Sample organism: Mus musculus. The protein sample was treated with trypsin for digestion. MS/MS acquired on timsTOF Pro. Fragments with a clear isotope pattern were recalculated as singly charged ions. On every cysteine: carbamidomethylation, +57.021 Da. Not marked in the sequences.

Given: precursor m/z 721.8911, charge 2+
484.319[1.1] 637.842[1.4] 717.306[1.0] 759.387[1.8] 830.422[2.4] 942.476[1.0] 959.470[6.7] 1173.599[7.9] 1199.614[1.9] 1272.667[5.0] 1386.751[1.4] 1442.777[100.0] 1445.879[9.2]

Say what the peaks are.
y6 759.387, y7 830.422, b8 942.476, y8 959.470, y9 1173.599, b10 1199.614, y10 1272.667, precursor 1442.777

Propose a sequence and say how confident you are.
GLVK(+86.04)EAEEKEPK 90%

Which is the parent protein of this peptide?
Golgi apparatus protein 1 (Glg1, Q61543), residues 269 to 280.

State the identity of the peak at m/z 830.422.
Ion y7 is the peak at m/z 830.422: the last 7 residues (AEEKEPK), charge 1+.